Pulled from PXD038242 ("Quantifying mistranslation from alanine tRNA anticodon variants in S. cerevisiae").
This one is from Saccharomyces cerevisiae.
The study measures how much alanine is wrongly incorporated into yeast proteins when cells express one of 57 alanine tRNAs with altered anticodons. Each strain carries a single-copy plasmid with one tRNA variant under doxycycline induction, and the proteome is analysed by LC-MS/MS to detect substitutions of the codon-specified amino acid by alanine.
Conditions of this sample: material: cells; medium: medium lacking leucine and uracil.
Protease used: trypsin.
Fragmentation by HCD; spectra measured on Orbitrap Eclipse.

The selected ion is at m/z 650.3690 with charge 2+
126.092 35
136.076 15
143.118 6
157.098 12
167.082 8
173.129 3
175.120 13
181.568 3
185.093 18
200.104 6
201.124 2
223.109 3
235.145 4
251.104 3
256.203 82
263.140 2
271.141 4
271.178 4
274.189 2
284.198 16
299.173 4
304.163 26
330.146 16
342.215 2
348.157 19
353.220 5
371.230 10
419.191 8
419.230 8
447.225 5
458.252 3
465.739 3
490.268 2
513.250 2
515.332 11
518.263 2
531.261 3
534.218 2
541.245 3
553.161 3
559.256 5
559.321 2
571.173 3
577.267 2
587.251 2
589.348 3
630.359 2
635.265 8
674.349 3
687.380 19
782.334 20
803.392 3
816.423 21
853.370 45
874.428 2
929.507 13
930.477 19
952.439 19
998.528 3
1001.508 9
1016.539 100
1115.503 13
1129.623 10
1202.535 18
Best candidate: K(ac)ISLEGDQLVR
Conf.: very strong
PTMs: acetylation on K1
Formula: C56H98N16O19
Calculated mass: 1298.7194 Da
Mass error: +3.1 ppm
Explained intensity: 49%
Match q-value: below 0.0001
Species: Saccharomyces cerevisiae
Order taken from the database: Q8-L9
Fragment matches:
K(ac)-NH3 immonium: 126.092
a1: 143.118
internal-IS-CO: 173.129
y1: 175.120
internal-IS: 201.124
a2: 256.203
y2: 274.189
b2: 284.198
b3-H2O: 353.220
b3: 371.230
y4: 515.332
y5: 630.359
y6: 687.380
y7: 816.423
y8: 929.507
y9-H2O: 998.528
y9: 1016.539
y10: 1129.623